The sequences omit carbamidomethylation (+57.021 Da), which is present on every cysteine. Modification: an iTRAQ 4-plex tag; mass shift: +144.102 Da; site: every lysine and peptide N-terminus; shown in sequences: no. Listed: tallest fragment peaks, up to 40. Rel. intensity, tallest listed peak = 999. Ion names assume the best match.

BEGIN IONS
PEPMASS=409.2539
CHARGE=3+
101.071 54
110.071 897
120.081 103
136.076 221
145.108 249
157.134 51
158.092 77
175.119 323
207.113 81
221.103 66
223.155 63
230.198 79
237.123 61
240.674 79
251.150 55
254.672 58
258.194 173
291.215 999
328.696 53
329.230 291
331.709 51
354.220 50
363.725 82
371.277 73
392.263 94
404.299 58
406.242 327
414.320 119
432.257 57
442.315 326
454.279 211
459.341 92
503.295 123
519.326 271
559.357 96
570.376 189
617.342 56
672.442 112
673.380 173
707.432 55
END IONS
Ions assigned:
- y1 +K, 291.215
- y2 +D, 406.242
- y3 +L, 519.326
- y4^2 +H, 328.696
- b1 +I, 258.194
- b2 +A, 329.230
- b3 +I, 442.315
- b4 +Q, 570.376
- b5 +H, 707.432
- b5^2, 354.220
- a1, 230.198
- a3, 414.320
- int. HL-CO, 223.155
- int. HL, 251.150
- imm Q, 101.071
- imm H, 110.071
- cleaved tag, 145.108
Putative peptide: IAIQHLDK (prob. 99%)
PTMs: only the fixed ones | Formula: C50[13C]6H96N14[15N]2O14 | Theoretical neutral mass: 1224.7434 Da | Precursor mass error: -2.9 ppm | Share of listed intensity explained: 64% | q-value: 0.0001 | Neutral mass: 1224.740 Da | Order not fixed by the main ion series: none

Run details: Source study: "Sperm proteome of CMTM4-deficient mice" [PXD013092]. In terms of species, the sample is from Mus musculus. Conditions of this sample: material: sperm; itraq mix: Cmtm4 knockout and wild type. Protease for the digest: trypsin. Instrument for these spectra: Q Exactive.